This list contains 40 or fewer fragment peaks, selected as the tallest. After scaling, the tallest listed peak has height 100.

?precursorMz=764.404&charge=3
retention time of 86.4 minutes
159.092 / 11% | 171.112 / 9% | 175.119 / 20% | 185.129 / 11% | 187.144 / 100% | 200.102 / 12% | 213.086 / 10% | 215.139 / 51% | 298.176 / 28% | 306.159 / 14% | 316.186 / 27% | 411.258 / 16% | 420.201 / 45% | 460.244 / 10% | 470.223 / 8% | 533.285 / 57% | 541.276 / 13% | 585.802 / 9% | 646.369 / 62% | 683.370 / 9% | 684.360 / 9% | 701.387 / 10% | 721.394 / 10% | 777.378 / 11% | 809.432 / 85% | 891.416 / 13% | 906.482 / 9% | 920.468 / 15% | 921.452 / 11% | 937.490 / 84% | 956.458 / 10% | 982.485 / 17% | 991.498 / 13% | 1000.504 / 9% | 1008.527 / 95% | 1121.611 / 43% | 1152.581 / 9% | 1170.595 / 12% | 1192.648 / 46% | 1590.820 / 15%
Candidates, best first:
* TITITGNPDSVALAQYLINMR, 0.99
Share of listed intensity explained: 89%; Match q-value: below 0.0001; Neutral mass: 2290.190 Da; Residues whose order the peaks leave open: T1-I2, I4-N7, P8-V11
Explained peaks:
* 175.119 = y1
* 306.159 = y2
* 420.201 = y3
* 533.285 = y4
* 646.369 = y5
* 809.432 = y6
* 937.490 = y7
* 1008.527 = y8
* 1121.611 = y9
* 1192.648 = y10
* 1590.820 = y14
* 215.139 = b2
* 316.186 = b3
* 701.387 = b7
* 1170.595 = b12
* 920.468 = y7-NH3
* 991.498 = y8-NH3
* 298.176 = b3-H2O
* 411.258 = b4-H2O
* 683.370 = b7-H2O
* 684.360 = b7-NH3
* 982.485 = b10-H2O
* 1152.581 = b12-H2O
* 187.144 = a2
* 171.112 = internal VA
* 185.129 = internal AL
* 200.102 = internal AQ
* 213.086 = internal PD
* 470.223 = internal PDSVA

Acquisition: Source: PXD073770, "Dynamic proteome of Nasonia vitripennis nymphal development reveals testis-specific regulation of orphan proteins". The sample was obtained from Nasonia vitripennis. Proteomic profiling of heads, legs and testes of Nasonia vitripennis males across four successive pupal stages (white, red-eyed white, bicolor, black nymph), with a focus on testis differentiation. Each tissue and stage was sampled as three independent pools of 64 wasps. Protein cleavage by trypsin. Acquisition instrument: Q Exactive HF.